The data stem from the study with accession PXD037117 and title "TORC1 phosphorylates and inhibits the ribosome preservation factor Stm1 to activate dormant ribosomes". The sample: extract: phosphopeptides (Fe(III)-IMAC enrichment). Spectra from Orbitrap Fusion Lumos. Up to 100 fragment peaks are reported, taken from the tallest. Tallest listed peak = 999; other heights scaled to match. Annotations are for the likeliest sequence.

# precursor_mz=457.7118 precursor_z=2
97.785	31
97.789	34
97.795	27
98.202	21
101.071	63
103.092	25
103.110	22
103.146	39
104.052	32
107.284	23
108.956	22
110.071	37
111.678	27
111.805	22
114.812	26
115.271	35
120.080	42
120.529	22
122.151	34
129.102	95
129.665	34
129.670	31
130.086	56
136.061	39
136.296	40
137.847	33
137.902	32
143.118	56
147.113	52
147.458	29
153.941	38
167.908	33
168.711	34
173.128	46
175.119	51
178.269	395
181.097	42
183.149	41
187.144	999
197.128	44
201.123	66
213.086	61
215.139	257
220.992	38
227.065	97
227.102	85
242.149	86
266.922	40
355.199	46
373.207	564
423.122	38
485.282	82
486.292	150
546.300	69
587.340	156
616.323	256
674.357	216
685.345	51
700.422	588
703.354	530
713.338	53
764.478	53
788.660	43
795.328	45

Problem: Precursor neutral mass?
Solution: Neutral mass: 913.409 Da; formula: (m/z − 1.00728) × 2.

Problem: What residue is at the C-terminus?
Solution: The residue is arginine (R).

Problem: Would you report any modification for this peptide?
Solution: Yes. What should be reported: phosphorylation on S4.

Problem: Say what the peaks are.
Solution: y1 +R (175.119); b2 +LS (201.123); y4-H3PO4 (485.282); y5-H3PO4 (616.323); y6-H3PO4 (703.354); a2 (173.128); immonium Q (101.071); immonium M (104.052)

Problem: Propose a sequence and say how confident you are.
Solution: LSMS(ph)QLR
Reliability: 0.98